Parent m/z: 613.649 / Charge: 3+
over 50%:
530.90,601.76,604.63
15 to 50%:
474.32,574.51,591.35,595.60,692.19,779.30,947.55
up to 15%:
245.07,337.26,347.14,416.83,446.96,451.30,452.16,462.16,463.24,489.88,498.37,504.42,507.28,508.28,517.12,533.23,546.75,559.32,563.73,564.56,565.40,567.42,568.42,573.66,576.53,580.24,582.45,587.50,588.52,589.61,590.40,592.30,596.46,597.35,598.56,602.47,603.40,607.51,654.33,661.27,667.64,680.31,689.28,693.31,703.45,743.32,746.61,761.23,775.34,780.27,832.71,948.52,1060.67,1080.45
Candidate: [TMTpro]-ITALEDISTEDGDR [confident]
Calculated monoisotopic mass: 1837.9230 Da; Explained intensity: 45%; Source protein: Centromere/kinetochore protein zw10 homolog (ZW10, O43264); Position in protein: 668-681; Protein's organism: Homo sapiens; Neutral mass: 1837.925 Da
Explained peaks:
347.14  y3
462.16  y4
591.35  y5
692.19  y6
779.30  y7
504.42  y9^2
661.27  y12^2
590.40  b3
703.45  b4
416.83  b5^2
947.55  b6
474.32  b6^2
1060.67  b7
530.90  b7^2
574.51  b8^2
775.34  b12^2
565.40  b8-H2O^2
680.31  b10-H2O^2
463.24  y4 13C
592.30  y5 13C
693.31  y6 13C
780.27  y7 13C
948.52  b6 13C

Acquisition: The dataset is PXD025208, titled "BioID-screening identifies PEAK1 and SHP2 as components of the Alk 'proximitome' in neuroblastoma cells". This one is from Homo sapiens. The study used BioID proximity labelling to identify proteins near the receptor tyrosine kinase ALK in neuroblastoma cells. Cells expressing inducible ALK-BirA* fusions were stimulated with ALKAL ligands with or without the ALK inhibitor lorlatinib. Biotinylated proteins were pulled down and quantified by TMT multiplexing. The sample: strain: neuroblastoma cell line expressing inducible ALK-BirA*; material: cells; extract: streptavidin pull-down of biotinylated proteins. For digestion, trypsin was used. Setup: Orbitrap Fusion Lumos, CID. Expect fragment mass errors of up to 0.5 m/z.